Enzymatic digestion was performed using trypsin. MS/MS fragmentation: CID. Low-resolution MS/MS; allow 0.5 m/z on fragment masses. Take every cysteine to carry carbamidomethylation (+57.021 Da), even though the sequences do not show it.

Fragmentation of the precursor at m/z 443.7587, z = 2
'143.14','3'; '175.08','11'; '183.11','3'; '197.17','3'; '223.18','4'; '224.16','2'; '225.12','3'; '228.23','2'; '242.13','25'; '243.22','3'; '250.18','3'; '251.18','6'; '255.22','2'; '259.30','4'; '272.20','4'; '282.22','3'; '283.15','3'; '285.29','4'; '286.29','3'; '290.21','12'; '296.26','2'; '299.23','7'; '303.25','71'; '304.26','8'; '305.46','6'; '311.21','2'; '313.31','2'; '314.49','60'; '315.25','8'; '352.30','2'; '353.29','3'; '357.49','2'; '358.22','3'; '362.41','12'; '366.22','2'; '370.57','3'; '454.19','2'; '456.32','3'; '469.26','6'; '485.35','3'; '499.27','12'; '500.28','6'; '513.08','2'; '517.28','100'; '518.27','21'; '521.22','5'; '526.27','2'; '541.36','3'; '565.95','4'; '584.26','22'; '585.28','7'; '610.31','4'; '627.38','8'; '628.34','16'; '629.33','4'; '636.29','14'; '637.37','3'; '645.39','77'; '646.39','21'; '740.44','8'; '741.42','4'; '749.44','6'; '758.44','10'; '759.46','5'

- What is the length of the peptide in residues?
  A total of 8 residues.

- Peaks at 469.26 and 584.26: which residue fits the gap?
  Taking the difference yields 115.00, in agreement with aspartate (D), residue mass 115.03.

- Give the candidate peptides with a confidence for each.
  AGIQVDRK (prob. 0.95)

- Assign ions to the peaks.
  303.25: y2
517.28: y4
645.39: y5
758.44: y6
242.13: b3
469.26: b5
584.26: b6
740.44: b7
499.27: y4-H2O
627.38: y5-H2O
628.34: y5-NH3
518.27: y4 M+1
585.28: b6 M+1
629.33: y5-NH3 M+1
646.39: y5 M+1
759.46: y6 M+1

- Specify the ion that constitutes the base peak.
  m/z 517.28, ion y4, the last 4 residues (VDRK), charge 1+.

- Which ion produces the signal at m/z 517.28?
  m/z: 517.28 | Ion: y4 | Description: the last 4 residues (VDRK), charge 1+